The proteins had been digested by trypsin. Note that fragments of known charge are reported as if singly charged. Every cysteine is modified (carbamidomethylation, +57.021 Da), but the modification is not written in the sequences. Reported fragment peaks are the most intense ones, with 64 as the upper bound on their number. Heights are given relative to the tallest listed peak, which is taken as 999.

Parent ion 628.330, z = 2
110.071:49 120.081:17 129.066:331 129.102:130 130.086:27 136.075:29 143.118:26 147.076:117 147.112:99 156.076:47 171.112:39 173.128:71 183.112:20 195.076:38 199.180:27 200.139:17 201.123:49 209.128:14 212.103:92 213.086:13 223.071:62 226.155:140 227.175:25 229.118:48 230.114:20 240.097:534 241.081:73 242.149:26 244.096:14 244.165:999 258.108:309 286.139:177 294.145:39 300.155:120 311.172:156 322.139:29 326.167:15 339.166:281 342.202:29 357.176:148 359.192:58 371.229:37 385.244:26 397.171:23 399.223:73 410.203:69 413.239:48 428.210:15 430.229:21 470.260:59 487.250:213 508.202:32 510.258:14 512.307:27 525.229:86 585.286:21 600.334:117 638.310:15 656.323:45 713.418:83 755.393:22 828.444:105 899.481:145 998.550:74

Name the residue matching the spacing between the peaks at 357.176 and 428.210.
For a gap of 71.034, the match is alanine (A), with residue mass 71.037.

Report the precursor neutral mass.
Applying (m/z − 1.00728) × 2 yields 1254.645 Da.

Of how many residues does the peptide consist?
Its length is 12 residues.

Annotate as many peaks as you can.
147.112 -> y1, 244.165 -> y2, 359.192 -> y3, 430.229 -> y4, 487.250 -> y5, 600.334 -> y6, 713.418 -> y7, 828.444 -> y8, 899.481 -> y9, 998.550 -> y10, 258.108 -> b2, 357.176 -> b3, 428.210 -> b4, 656.323 -> b6, 129.102 -> y1-H2O, 130.086 -> y1-NH3, 226.155 -> y2-H2O, 240.097 -> b2-H2O, 241.081 -> b2-NH3, 339.166 -> b3-H2O, 410.203 -> b4-H2O, 525.229 -> b5-H2O, 638.310 -> b6-H2O, 230.114 -> a2, 129.066 -> internal GA, 143.118 -> internal VA-CO, 171.112 -> internal VA, 199.180 -> internal LI-CO, 201.123 -> internal DL-CO, 213.086 -> internal DP, 227.175 -> internal LI, 229.118 -> internal DL, 242.149 -> internal IGA, 286.139 -> internal VAD, 300.155 -> internal ADL, 342.202 -> internal DLI, 399.223 -> internal VADL, 413.239 -> internal ADLI

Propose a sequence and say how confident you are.
EQVADLIGADPK (very strong, 99%)

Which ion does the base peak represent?
The ion at m/z 244.165 is y2, corresponding to the last 2 residues (PK), charge 1+.

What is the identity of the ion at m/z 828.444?
m/z: 828.444 | Ion: y8 | Description: the last 8 residues (DLIGADPK), charge 1+

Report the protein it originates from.
cysteine desulfurase (LOC118273453, A0A2H1VZL4, Spodoptera frugiperda), residues 107 to 118.